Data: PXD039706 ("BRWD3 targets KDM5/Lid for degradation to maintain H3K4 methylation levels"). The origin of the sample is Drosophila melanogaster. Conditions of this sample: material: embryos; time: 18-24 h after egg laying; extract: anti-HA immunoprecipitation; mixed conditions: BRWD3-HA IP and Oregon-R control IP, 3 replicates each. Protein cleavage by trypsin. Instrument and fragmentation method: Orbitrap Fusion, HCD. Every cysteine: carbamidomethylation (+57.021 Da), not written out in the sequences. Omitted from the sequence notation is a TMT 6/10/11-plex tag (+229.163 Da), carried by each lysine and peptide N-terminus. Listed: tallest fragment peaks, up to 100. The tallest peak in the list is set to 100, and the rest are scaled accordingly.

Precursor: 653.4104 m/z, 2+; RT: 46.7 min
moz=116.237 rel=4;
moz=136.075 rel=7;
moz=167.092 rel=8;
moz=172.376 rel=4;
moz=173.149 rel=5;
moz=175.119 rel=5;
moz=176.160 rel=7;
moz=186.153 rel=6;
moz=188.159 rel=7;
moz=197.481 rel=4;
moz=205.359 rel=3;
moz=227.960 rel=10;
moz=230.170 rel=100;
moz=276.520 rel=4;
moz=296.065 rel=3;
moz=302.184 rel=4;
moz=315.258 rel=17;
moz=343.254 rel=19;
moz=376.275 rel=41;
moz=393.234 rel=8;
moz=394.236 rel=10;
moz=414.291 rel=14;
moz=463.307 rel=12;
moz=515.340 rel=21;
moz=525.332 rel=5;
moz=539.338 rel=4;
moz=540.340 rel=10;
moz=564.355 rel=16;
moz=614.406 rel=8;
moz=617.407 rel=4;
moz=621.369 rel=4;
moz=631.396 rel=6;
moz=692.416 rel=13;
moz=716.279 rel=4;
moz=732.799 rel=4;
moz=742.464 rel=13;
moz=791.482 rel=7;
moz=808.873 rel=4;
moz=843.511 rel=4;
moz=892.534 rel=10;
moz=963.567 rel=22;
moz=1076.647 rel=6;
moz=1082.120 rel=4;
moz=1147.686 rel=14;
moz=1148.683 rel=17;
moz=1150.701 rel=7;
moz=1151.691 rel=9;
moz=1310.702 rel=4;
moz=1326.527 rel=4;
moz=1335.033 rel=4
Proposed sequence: IATVQTSK - confident, 99%
Modified residues: only the fixed ones
Chemical formula: C52[13C]8H106N12[15N]2O17
Calculated monoisotopic mass: 1304.8069 Da
Explained intensity: 60%
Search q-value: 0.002
Stretches of unproven order: none
What each peak is: cleaved tag (230.170) | a1 (315.258) | b1 (343.254) | y1 (376.275) | b2 (414.291) | y2 (463.307) | b3 (515.340) | y3 (564.355) | b4 (614.406) | y4 (692.416) | b5 (742.464) | y5 (791.482) | b6 (843.511) | y6 (892.534) | y7 (963.567)